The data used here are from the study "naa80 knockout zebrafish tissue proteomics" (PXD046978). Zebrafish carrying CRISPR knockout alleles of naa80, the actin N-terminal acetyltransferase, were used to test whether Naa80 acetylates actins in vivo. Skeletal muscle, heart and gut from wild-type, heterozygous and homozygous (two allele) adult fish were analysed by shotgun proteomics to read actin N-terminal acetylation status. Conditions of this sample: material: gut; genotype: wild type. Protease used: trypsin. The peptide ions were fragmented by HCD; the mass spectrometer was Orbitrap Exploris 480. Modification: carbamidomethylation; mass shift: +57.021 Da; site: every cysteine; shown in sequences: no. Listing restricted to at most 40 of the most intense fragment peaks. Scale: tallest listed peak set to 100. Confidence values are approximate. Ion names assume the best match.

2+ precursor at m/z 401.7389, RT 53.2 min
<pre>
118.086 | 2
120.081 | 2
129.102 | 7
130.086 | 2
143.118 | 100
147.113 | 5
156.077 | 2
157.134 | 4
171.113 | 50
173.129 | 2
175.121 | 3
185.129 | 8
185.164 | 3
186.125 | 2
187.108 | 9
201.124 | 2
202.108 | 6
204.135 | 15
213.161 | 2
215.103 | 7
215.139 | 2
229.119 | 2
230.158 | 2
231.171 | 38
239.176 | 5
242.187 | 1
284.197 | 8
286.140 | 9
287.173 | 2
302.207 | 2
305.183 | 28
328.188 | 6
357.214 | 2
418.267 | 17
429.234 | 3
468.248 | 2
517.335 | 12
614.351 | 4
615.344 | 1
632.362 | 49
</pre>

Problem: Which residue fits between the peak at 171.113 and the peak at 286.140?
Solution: Gap 115.027: aspartate (D), residue mass 115.027.

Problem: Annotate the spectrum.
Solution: y1 = 147.113, y2 = 204.135, y3 = 305.183, y4 = 418.267, y5 = 517.335, y6 = 632.362, b2 = 171.113, b3 = 286.140, y1-18 = 129.102, y1-17 = 130.086, y2-18 = 186.125, y2-17 = 187.108, y3-18 = 287.173, y4-17^2+ = 201.124, y6-18 = 614.351, a2 = 143.118, internal VL-28 = 185.164, internal VL = 213.161, internal DV = 215.103, internal LT = 215.139, internal LD = 229.119, internal LDV = 328.188, internal DVLT = 429.234

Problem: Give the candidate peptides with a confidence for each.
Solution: GLDVLTGK 99%

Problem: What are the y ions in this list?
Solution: y1, y2, y3, y4, y5 and y6.

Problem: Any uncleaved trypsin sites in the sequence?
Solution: None were missed.

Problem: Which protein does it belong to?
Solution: Vinculin (vclb, A0A0S2I7K2), residues 359 to 366.